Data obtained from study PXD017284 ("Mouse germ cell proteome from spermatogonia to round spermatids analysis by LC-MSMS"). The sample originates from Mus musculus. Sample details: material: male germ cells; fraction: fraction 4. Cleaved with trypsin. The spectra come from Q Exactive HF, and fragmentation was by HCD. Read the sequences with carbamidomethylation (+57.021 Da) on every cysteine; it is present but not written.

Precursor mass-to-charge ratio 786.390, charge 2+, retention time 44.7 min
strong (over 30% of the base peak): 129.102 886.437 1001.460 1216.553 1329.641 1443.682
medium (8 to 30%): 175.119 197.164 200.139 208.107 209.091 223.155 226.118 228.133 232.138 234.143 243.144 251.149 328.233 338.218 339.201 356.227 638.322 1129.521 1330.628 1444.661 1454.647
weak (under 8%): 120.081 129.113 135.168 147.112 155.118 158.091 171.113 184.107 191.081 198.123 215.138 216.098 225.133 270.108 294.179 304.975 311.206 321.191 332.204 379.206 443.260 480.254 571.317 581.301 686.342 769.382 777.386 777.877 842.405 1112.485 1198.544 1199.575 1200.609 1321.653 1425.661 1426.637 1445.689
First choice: KNISQDTFGTTFGR
Probability: 99%
Runners-up: -
Bond coverage: 12 of 13
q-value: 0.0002
Peak annotations:
- 120.08: Imm-F
- 129.11: Imm-R
- 158.09: y1-NH3
- 175.12: y1
- 200.14: int. NI-CO
- 216.10: int. SQ
- 225.13: b2-H2O
- 226.12: b2-NH3
- 228.13: int. NI
- 232.14: y2
- 243.14: b2
- 328.23: a3
- 338.22: b3-H2O
- 339.20: b3-NH3
- 356.23: b3
- 379.21: y3
- 443.26: b4
- 480.25: y4
- 571.32: b5
- 581.30: y5
- 638.32: y6
- 686.34: b6
- 769.38: b7-H2O
- 777.39: precursor-H2O++
- 777.88: precursor-NH3++
- 886.44: y8
- 1001.46: y9
- 1112.49: y10-NH3
- 1129.52: y10
- 1198.54: y11-H2O
- 1216.55: y11
- 1329.64: y12
- 1425.66: y13-H2O
- 1426.64: y13-NH3
- 1443.68: y13